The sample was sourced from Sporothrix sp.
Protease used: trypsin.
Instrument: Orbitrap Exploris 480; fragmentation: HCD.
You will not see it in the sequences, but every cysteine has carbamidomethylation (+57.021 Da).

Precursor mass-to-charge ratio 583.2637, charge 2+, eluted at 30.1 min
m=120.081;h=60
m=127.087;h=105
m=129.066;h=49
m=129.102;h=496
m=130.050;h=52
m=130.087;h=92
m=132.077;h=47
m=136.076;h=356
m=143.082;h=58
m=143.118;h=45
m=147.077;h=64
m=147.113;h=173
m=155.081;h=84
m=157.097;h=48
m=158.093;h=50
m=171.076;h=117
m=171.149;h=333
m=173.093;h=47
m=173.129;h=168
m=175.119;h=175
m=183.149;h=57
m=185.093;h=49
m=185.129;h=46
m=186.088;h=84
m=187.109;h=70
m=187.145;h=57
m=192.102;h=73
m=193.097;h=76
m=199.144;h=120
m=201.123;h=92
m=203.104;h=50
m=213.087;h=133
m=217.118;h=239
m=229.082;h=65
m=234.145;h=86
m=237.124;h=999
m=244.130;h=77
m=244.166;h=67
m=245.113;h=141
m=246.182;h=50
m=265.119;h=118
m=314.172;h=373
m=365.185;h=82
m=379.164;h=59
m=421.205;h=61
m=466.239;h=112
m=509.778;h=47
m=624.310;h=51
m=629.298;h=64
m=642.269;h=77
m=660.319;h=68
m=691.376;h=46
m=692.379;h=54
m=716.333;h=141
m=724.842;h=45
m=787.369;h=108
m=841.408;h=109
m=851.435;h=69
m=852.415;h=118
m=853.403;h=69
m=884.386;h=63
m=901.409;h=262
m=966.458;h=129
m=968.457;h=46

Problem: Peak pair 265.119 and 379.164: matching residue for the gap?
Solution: The two peaks differ by 114.045; this matches asparagine (N), residue mass 114.043.

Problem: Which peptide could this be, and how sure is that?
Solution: TYNASYTMSK - high

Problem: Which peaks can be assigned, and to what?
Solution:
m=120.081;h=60 [none]
m=127.087;h=105 [none]
m=129.066;h=49 [none]
m=129.102;h=496 [y1-H2O]
m=130.050;h=52 [none]
m=130.087;h=92 [y1-NH3]
m=132.077;h=47 [none]
m=136.076;h=356 [Imm-Y]
m=143.082;h=58 [none]
m=143.118;h=45 [none]
m=147.077;h=64 [none]
m=147.113;h=173 [y1]
m=155.081;h=84 [none]
m=157.097;h=48 [none]
m=158.093;h=50 [none]
m=171.076;h=117 [none]
m=171.149;h=333 [none]
m=173.093;h=47 [none]
m=173.129;h=168 [none]
m=175.119;h=175 [none]
m=183.149;h=57 [none]
m=185.093;h=49 [none]
m=185.129;h=46 [none]
m=186.088;h=84 [none]
m=187.109;h=70 [none]
m=187.145;h=57 [none]
m=192.102;h=73 [none]
m=193.097;h=76 [none]
m=199.144;h=120 [none]
m=201.123;h=92 [none]
m=203.104;h=50 [none]
m=213.087;h=133 [none]
m=217.118;h=239 [y2-NH3]
m=229.082;h=65 [none]
m=234.145;h=86 [y2]
m=237.124;h=999 [a2]
m=244.130;h=77 [none]
m=244.166;h=67 [none]
m=245.113;h=141 [none]
m=246.182;h=50 [none]
m=265.119;h=118 [b2]
m=314.172;h=373 [none]
m=365.185;h=82 [y3]
m=379.164;h=59 [b3]
m=421.205;h=61 [none]
m=466.239;h=112 [y4]
m=509.778;h=47 [none]
m=624.310;h=51 [none]
m=629.298;h=64 [y5]
m=642.269;h=77 [none]
m=660.319;h=68 [none]
m=691.376;h=46 [none]
m=692.379;h=54 [none]
m=716.333;h=141 [y6]
m=724.842;h=45 [none]
m=787.369;h=108 [y7]
m=841.408;h=109 [none]
m=851.435;h=69 [none]
m=852.415;h=118 [none]
m=853.403;h=69 [none]
m=884.386;h=63 [y8-NH3]
m=901.409;h=262 [y8]
m=966.458;h=129 [none]
m=968.457;h=46 [none]

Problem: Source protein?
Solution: DNA topoisomerase I (TOP1, A0ABP0CBK5, Sporothrix eucalyptigena), residues 584 to 593; the same sequence is also encoded elsewhere (other genes: 1).

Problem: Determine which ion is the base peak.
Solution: Ion: a2. m/z: 237.124. Corresponds to the first 2 residues (TY), charge 1+, minus CO.

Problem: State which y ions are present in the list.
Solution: y1, y2, y3, y4, y5, y6, y7 and y8.

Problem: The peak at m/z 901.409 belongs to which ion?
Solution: m/z 901.409 is assigned as y8, that is, the last 8 residues (NASYTMSK), charge 1+.